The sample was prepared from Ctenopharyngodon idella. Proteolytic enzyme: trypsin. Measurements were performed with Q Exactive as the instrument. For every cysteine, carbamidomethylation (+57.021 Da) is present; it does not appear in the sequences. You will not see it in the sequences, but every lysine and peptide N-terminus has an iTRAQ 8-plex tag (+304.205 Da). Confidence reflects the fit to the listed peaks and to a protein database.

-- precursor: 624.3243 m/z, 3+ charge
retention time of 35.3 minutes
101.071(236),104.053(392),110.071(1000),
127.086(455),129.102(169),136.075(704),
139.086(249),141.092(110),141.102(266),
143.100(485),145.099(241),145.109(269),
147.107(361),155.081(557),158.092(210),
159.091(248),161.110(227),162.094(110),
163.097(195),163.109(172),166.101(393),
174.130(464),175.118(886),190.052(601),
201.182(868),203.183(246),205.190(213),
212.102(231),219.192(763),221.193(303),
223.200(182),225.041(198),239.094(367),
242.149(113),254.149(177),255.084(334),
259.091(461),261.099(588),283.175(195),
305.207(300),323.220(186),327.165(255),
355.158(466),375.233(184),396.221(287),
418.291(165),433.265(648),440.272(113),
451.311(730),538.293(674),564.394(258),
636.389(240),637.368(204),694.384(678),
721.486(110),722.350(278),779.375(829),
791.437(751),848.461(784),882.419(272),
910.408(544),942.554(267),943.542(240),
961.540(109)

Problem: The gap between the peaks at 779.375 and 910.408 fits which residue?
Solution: Peak-to-peak difference 131.033; matches methionine (M), residue mass 131.040.

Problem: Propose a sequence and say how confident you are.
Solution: QSSN[Deamidated]GMLGPGVYLSR
P(correct): 0.95
Also possible: n/a

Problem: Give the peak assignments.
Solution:
101.071 Imm-Q
104.053 Imm-M
136.075 Imm-Y
158.092 y1-NH3
175.118 y1
212.102 internal GPG
254.149 internal PGV
375.233 y3
396.221 y7^2+
433.265 b1
538.293 y4
637.368 y5
694.384 y6
722.350 b4
779.375 b5
791.437 y7
848.461 y8
882.419 a6
910.408 b6
943.542 y9-H2O
961.540 y9

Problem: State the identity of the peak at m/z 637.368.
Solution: The ion y5 accounts for m/z 637.368: the last 5 residues (VYLSR), charge 1+.